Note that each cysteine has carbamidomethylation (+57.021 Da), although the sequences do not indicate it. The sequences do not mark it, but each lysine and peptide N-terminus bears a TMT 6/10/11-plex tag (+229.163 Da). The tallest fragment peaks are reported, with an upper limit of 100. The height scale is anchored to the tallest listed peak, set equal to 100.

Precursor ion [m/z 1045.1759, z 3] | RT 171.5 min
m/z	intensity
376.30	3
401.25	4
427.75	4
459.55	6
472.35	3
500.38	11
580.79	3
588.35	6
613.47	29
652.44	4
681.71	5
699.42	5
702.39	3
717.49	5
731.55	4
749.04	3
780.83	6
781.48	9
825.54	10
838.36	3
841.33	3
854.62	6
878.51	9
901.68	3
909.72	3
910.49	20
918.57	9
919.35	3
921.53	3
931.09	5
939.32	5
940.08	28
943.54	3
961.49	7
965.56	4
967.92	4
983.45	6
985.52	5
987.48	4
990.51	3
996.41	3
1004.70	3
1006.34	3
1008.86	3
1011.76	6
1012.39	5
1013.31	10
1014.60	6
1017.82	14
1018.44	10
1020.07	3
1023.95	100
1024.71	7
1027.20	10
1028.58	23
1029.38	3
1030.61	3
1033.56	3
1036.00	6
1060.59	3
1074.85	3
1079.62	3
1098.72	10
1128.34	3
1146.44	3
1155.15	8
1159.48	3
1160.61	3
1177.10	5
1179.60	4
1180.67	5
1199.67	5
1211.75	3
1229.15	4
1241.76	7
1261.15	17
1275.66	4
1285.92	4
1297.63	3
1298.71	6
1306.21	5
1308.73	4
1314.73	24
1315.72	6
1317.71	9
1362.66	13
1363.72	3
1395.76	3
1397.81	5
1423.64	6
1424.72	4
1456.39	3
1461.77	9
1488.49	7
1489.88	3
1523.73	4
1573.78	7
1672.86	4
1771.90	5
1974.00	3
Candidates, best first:
1) NGVLPDCLTDGSDVVSDLEHEEM(+15.99)K [firm, 99%]
Modifications: oxidation on M23
Molecular formula: C125[13C]8H215N31[15N]2O49S2
Explained intensity: 38%
Bonds covered: 19 of 23
From protein: Cilia- and flagella-associated protein 36 (CFAP36, Q96G28)
Protein positions: 132-155
Measured neutral mass: 3132.506 Da
Peak identities: y1 (376.30) | b2 (401.25) | a3 (472.35) | b3 (500.38) | b4 (613.47) | y3 (652.44) | y4 (781.48) | b6 (825.54) | y14++ (910.49) | y5 (918.57) | y15++ (967.92) | b7 (985.52) | y16++ (1018.44) | b8 (1098.72) | y18++ (1155.15) | y7 (1160.61) | b20++ (1177.10) | b9 (1199.67) | b21++ (1241.76) | y20++ (1261.15) | y8 (1275.66) | b22++ (1306.21) | b10 (1314.73) | b10 isotope (1315.72) | y21++ (1317.71) | y9 (1362.66) | y9 isotope (1363.72) | y23++ (1395.76) | y10 (1461.77) | b13 (1573.78) | b14 (1672.86) | b15 (1771.90) | b17 (1974.00)

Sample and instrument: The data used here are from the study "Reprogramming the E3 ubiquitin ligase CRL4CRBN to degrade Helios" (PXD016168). Biological source: Homo sapiens. Recorded for this sample: run type: fraction series; strain: Jurkat; material: cells; health: T-cell acute lymphoblastic leukemia cell line; time: 4 hours; tmt channels: vehicle (DMSO) x3, ALV1 1 µM, ALV2 1 µM; fraction: 12. Enzymatic digestion was performed using trypsin. Instrument: Orbitrap Fusion Lumos (fragmentation by CID). Low-resolution MS/MS; allow 0.5 m/z on fragment masses.